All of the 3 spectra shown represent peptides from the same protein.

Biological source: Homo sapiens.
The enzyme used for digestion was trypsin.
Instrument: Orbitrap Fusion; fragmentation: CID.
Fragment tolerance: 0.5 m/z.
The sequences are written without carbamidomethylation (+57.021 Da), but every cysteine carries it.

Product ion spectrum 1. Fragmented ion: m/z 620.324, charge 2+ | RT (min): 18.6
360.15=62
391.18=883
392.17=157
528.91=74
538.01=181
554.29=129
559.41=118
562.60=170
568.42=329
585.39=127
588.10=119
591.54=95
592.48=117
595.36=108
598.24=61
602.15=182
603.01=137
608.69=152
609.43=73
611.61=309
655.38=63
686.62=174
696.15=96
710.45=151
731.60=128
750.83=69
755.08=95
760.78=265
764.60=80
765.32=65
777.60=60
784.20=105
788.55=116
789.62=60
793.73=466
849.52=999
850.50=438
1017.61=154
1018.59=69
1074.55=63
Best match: VRTDITYPAGF [99%]
Peak identities: b7 (849.52), y4 (391.18), b7 M+1 (850.50), p-H2O²⁺ (611.61), b10²⁺ (538.01), y4 M+1 (392.17), b9 (1017.61), y5 (554.29), b5 (585.39), b9 M+1 (1018.59), y6 (655.38), b10 (1074.55)

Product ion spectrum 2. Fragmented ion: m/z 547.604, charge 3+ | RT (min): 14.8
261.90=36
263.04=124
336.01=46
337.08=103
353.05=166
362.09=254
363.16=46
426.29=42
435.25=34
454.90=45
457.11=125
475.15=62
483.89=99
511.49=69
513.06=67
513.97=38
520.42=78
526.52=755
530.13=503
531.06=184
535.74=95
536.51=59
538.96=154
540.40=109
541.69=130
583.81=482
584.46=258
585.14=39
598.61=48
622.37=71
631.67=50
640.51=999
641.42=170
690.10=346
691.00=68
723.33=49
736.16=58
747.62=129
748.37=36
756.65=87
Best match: M[+15.9949]DVISIDKTGENFR [99%]
Peak identities: y11²⁺ (640.51), y10²⁺ (583.81), y12²⁺ (690.10), b3 (362.09), b10²⁺ (538.96), p-H2O³⁺ (541.69), y13²⁺ (747.62), b4-H2O (457.11), b2 (263.04), y9²⁺ (540.40), y8²⁺ (483.89), y5 (622.37), b4 (475.15), y6 (723.33), b3 M+1 (363.16), y7²⁺ (426.29)

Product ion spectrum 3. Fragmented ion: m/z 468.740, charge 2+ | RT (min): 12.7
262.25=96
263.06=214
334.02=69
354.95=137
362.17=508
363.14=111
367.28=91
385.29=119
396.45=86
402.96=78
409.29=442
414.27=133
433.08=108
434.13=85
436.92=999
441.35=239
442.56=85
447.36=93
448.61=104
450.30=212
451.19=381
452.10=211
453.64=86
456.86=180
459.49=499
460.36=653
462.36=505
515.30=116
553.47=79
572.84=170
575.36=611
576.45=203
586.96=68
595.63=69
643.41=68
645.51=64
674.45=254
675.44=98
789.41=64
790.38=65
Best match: M[+15.9949]DVISIDK [99%]
Peak identities: y5 (575.36), b3 (362.17), y4 (462.36), p-H2O²⁺ (459.49), y6 (674.45), b2 (263.06), y5 M+1 (576.45), b3 M+1 (363.14), y2 (262.25), b7 (790.38), y7 (789.41)

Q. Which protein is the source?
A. Small ribosomal subunit protein eS4, X isoform (RPS4X, P62701).

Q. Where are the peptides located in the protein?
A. VRTDITYPAGF (76-86), MDVISIDK (87-94), MDVISIDKTGENFR (87-100).

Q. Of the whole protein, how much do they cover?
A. 10%, that is 25 of 263 residues.